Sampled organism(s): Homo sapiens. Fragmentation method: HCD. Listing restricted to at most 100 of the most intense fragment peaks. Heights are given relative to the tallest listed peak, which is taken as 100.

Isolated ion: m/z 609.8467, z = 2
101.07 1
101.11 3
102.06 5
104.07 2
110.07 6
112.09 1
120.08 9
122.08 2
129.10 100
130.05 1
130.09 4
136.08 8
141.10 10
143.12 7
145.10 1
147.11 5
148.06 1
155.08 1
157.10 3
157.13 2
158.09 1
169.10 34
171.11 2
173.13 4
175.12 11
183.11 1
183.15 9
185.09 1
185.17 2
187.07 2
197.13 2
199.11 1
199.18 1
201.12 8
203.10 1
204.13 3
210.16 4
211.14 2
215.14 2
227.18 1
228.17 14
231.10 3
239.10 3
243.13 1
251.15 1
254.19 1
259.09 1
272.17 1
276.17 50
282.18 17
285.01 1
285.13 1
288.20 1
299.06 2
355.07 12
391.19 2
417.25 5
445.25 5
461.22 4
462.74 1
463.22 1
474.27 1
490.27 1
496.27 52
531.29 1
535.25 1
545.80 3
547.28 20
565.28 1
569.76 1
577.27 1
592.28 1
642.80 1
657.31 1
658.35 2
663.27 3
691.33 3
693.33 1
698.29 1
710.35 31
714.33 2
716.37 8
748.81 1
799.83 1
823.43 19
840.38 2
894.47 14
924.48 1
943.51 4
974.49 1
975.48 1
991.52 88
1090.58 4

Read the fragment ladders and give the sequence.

Since the precursor at m/z 609.8467 has charge 2+, its neutral mass is 1217.679 Da.

From a start of water plus a proton (19.018), the y ions read from the C-terminal end:
y1 175.12: +156.10 = R
y2 276.17: +101.05 = T
y3 391.19: +115.02 = D
y4 490.27: +99.08 = V
y5 547.28: +57.01 = G
y6 710.35: +163.07 = Y
y7 823.43: +113.08 = L/I
y8 894.47: +71.04 = A
y9 991.52: +97.05 = P
From the last y ion up to MH+: 227.17 = a gap that may be K + V (this step gives no order)

Partial sequence: (227.17 Da)PALYGVDTR. Any L could be I.

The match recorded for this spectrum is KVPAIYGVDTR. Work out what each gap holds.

KV weighs 227.163, for the gap of 227.17.
Total: 1217.677 Da calculated, 1217.679 Da from the precursor.

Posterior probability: 0.99
Ions assigned: 101.11 is a1, 112.09 is imm. R-NH3, 129.10 is internal GV-CO, 136.08 is imm. Y, 141.10 is internal PA-CO, 157.10 is internal GV, 158.09 is y1-NH3, 169.10 is internal PA, 175.12 is y1, 197.13 is internal VP, 210.16 is b2-H2O, 211.14 is b2-NH3, 228.17 is b2, 276.17 is y2, 282.18 is internal PAI, 391.19 is y3, 445.25 is internal PAIY, 490.27 is y4, 496.27 is y9 2+, 545.80 is y10 2+, 547.28 is y5, 693.33 is y6-NH3, 710.35 is y6, 823.43 is y7, 894.47 is y8, 974.49 is y9-NH3, 991.52 is y9